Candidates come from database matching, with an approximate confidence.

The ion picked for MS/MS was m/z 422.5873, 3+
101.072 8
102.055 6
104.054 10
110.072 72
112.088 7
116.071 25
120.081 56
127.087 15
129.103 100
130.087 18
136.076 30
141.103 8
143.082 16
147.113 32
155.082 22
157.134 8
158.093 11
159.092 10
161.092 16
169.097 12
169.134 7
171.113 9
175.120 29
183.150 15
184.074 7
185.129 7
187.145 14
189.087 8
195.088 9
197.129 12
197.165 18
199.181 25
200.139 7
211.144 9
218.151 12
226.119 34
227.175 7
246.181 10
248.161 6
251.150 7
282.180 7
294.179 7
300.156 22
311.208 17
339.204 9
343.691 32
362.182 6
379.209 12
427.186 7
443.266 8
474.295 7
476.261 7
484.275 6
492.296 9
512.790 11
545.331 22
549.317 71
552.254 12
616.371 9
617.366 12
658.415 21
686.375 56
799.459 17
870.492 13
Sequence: KIGPALHGLFGR - secure, 99%
Modified residues: none
Cleavages seen: 9 of 11
Species: Neurospora crassa
Observed mass: 1264.740 Da
Specificity: one end was not made by the enzyme
Interpreted peaks: H immonium at 110.07 | R-NH3 immonium at 112.09 | F immonium at 120.08 | b3-H2O 2+ at 141.10 | y1-NH3 at 158.09 | y1 at 175.12 | int. GPA at 226.12 | b3-NH3 at 282.18 | int. IGPA at 339.20 | y6 2+ at 343.69 | y3-NH3 at 362.18 | y3 at 379.21 | int. PALHG at 476.26 | y9 2+ at 484.28 | y4 at 492.30 | y10 2+ at 512.79 | y5 at 549.32 | y6 at 686.38 | y7 at 799.46 | y8 at 870.49

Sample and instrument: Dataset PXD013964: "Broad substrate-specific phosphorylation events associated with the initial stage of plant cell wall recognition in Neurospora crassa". Sample origin: Neurospora crassa. Recorded for this sample: strain: FGSC 2489; genotype: wild type; medium: Vogel's salts, pre-grown on 2% sucrose; treatment: D-xylose; dose: 2 mM; time: 2 minute. Peptides were produced with trypsin as the protease. Instrument for these spectra: Q Exactive.